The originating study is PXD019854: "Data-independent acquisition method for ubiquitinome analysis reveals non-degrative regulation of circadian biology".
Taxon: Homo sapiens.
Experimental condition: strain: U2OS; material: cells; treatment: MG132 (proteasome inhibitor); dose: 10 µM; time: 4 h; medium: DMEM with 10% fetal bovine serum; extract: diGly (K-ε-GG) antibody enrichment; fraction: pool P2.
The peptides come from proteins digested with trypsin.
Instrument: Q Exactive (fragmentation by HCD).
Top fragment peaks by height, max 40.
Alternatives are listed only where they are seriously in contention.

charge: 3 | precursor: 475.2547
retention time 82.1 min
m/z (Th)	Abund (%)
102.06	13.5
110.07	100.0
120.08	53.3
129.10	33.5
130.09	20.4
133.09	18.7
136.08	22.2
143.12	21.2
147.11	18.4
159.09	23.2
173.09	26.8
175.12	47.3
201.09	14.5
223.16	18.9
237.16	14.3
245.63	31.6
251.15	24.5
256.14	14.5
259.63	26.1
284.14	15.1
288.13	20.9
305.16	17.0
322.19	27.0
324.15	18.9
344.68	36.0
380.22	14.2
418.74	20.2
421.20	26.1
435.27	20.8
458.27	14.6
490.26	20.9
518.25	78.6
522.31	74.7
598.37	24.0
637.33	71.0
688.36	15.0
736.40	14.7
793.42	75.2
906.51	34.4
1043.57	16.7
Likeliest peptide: PPWHLGVDSLFR 99%
Formula: C68H98N18O16; Mass error: +1.0 ppm; Share of listed intensity explained: 73%; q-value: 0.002; Taxon: Homo sapiens
Ions assigned: y(1) = 175.12; y(2) = 322.19; y(3) = 435.27; y(4) = 522.31; y(5) = 637.33; y(6) = 736.40; y(7) = 793.42; y(8) = 906.51; y(9) = 1043.57; b(4) = 518.25; b(4)²⁺ = 259.63; b(6) = 688.36; b(6)²⁺ = 344.68; y(2)-NH3 = 305.16; a(4) = 490.26; int. HL-CO = 223.16; int. HL = 251.15; int. PW-CO = 256.14; int. PW = 284.14; int. WH = 324.15; int. PWH = 421.20; immonium H = 110.07; immonium F = 120.08; immonium W = 159.09